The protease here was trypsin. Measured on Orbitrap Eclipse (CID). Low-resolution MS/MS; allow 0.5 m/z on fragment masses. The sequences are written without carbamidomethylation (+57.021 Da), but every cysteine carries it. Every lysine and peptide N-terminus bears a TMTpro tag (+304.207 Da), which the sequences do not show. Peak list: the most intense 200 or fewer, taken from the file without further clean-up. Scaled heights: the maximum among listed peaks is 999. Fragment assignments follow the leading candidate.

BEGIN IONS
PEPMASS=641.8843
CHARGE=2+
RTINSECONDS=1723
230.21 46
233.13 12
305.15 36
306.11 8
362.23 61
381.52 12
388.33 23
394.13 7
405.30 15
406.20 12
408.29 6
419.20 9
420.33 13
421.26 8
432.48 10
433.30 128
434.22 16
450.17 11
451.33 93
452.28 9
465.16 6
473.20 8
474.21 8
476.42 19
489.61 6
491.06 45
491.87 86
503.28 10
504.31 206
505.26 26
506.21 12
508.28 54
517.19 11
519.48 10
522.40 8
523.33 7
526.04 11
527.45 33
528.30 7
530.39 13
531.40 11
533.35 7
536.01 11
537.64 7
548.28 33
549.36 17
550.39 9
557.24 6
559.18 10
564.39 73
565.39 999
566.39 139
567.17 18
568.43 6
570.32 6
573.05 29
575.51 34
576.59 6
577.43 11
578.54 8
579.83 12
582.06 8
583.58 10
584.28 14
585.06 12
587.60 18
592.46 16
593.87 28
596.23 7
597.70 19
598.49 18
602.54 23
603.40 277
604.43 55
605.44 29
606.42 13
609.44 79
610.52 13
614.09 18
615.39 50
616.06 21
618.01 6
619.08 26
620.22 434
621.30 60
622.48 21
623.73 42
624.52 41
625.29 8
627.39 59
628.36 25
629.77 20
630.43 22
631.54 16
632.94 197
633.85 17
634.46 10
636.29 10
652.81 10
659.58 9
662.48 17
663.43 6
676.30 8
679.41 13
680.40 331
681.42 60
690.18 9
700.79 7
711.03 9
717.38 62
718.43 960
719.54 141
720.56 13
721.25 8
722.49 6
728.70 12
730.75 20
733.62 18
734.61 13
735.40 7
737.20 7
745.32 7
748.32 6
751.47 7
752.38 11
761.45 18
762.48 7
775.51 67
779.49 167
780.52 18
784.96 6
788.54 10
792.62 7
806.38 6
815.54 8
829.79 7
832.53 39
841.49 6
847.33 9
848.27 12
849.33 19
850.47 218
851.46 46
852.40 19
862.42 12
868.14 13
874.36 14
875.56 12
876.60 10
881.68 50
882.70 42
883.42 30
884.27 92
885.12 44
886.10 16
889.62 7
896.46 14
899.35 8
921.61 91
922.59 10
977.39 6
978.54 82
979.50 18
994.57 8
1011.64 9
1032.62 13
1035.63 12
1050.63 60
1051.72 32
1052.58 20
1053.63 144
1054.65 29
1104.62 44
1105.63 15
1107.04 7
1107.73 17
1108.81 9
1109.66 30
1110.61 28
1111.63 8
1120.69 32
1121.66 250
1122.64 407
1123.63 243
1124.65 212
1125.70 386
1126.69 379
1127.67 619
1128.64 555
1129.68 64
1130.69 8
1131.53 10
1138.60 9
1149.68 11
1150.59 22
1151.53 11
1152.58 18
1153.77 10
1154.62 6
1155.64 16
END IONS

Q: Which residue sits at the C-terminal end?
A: Lysine (K).

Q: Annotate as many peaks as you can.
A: y1 (451.33); y2 (508.28); y3 (565.39); y4 (680.40); y5 (779.49); y6 (850.47); y7 (921.61); b1 (362.23); b2 (433.30); b3 (504.31); b4 (603.40); b5 (718.43); b6 (775.51); y3-NH3 (548.28); precursor-H2O 2+ (632.94); b2 isotope (434.22); y1 isotope (452.28); b3 isotope (505.26); y3 isotope (566.39); b4 isotope (604.43); y4 isotope (681.42); b5 isotope (719.54); y5 isotope (780.52); y6 isotope (851.46); y7 isotope (922.59)

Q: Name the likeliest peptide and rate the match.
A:
  GAAVDGGK, firm

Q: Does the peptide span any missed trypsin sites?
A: None present.